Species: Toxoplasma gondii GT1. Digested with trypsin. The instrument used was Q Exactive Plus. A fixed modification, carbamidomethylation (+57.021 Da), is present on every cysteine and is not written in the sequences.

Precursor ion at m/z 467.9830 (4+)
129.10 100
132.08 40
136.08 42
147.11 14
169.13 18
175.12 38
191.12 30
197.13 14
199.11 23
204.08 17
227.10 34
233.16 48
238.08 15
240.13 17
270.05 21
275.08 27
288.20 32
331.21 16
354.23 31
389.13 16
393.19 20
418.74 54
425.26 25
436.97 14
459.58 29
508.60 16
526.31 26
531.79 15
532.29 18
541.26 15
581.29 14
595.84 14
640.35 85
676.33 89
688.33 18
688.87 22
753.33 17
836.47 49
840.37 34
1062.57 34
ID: NCAFGEKPEPVNTHLR
Confidence: 99%
Alternative assignments: none
Chemical formula: C80H125N25O25S
Precursor mass error: +1.6 ppm
Cleavages seen: 11 of 15
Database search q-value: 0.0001
Protein's organism: Toxoplasma gondii
Precursor neutral mass: 1867.903 Da
Peak annotations: 169.13 [internal PV-CO], 175.12 [y1], 197.13 [internal PV], 199.11 [internal PE-CO], 227.10 [internal PE], 275.08 [b2], 288.20 [y2], 418.74 [y7^2], 425.26 [y3], 459.58 [y12^3], 508.60 [y13^3], 526.31 [y4], 531.79 [y9^2], 532.29 [y14^3], 595.84 [y10^2], 640.35 [y5], 688.87 [y12^2], 836.47 [y7], 1062.57 [y9]